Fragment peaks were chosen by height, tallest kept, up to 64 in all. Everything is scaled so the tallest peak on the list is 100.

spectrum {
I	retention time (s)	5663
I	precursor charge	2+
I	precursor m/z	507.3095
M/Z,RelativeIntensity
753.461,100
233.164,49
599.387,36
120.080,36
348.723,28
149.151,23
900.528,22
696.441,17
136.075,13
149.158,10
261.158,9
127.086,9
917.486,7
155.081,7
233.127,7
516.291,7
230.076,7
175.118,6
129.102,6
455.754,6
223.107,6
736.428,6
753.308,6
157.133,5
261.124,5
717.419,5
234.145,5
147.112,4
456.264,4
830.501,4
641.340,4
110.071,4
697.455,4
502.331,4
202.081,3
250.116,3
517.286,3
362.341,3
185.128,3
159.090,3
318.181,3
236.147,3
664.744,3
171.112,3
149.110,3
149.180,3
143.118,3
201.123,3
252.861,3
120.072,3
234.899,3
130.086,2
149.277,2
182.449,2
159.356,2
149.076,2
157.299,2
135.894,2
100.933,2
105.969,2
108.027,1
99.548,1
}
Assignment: LFGPPLLTR - confident, 99%
Modified residues: none | Molecular formula: C49H80N12O11 | Calculated mass: 1012.6070 Da | Intensity explained: 61% | Backbone bonds with an ion: 6 of 8
What each peak is: 753.461 is y(7); 233.164 is a(2); 599.387 is y(5); 120.080 is immonium F; 348.723 is y(6)++; 900.528 is y(8); 696.441 is y(6); 261.158 is b(2); 127.086 is int(GP-CO); 155.081 is int(GP); 175.118 is y(1); 736.428 is y(7)-NH3; 502.331 is y(4); 318.181 is b(3)

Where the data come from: The sample is from Homo sapiens. Experimental condition: material: retinal pigment epithelium, organelle-enriched fraction; clinical group: early AMD (Minnesota Grading System stage 2). Proteins were subjected to digestion with trypsin. The peptides were measured on Orbitrap Fusion Lumos.